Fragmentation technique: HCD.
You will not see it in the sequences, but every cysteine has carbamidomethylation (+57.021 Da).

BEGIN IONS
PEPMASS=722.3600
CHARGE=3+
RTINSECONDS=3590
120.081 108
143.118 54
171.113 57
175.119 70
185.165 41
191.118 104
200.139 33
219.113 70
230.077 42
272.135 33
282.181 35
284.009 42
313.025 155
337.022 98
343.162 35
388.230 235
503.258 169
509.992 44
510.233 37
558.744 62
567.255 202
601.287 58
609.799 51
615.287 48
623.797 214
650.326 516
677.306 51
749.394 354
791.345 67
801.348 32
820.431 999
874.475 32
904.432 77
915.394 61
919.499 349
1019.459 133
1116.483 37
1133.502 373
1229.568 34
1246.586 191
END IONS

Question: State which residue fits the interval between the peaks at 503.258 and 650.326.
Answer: The interval measures 147.068 and matches phenylalanine (F), residue mass 147.068.

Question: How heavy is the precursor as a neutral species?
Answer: Result 2164.058 Da; calc: (m/z − 1.00728) × 3.

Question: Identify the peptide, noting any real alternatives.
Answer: AFASHYNLDNLVAVFDVNR
Assignment confidence: very likely, 90%
Other contenders: none

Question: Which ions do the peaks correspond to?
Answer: y1 175.119; y3 388.230; y4 503.258; y5 650.326; y6 749.394; y7 820.431; y8 919.499; b2 219.113; b6 677.306; b7 791.345; b8 904.432; b9 1019.459; b9++ 510.233; b10 1133.502; b10++ 567.255; b11 1246.586; b11++ 623.797; b10-NH3 1116.483; b10-NH3++ 558.744; b11-NH3 1229.568; b11-NH3++ 615.287; a2 191.118; int. VA-CO 143.118; int. VA 171.113; int. DN 230.077; int. NLD 343.162; F immonium 120.081